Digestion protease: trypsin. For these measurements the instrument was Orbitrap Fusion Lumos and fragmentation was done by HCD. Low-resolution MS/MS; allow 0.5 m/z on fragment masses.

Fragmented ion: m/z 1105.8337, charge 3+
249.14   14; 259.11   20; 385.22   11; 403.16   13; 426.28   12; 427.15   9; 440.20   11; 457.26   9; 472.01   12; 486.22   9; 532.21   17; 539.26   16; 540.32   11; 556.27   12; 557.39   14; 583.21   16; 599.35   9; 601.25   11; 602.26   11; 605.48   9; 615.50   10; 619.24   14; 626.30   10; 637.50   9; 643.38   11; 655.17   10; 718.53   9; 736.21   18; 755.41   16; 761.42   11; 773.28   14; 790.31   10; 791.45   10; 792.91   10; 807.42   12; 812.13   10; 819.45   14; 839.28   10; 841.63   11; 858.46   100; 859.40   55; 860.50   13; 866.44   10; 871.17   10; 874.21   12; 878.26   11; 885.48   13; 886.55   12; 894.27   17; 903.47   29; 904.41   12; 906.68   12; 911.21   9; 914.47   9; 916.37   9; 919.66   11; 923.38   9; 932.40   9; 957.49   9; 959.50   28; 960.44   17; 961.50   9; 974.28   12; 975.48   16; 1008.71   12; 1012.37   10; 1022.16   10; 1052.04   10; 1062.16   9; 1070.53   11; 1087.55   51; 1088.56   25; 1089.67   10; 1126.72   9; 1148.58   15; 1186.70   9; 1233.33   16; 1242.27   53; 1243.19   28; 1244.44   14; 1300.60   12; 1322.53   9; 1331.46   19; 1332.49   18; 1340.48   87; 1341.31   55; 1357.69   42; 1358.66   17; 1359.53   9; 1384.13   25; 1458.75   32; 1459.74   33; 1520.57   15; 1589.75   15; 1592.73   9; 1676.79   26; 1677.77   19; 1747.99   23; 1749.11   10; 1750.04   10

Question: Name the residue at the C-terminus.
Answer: R (arginine).

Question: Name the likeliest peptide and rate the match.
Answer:
- EFGDTSPVGMTFGELASMTGGGVQTPGFMGHGR 99%

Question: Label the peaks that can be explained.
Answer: 249.14 a2; 259.11 b2-H2O; 426.28 y4; 532.21 b5-H2O; 539.26 y5-H2O; 557.39 y5; 619.24 b6-H2O; 761.42 y7; 858.46 y8; 859.40 y8 iso1; 959.50 y9; 960.44 y9 iso1; 1008.71 b20²⁺; 1070.53 y10-NH3; 1087.55 y10; 1088.56 y10 iso1; 1186.70 y11; 1242.27 y25²⁺; 1300.60 y13; 1340.48 y27²⁺; 1357.69 y14; 1358.66 y14 iso1; 1458.75 y15; 1459.74 y15 iso1; 1520.57 y31²⁺; 1589.75 y16; 1676.79 y17; 1677.77 y17 iso1; 1747.99 y18; 1749.11 y18 iso1

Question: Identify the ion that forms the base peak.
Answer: The identity of the m/z 858.46 peak is y8: the last 8 residues (PGFMGHGR), charge 1+.

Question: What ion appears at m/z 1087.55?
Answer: m/z 1087.55 is identified as y10, representing the last 10 residues (QTPGFMGHGR), charge 1+.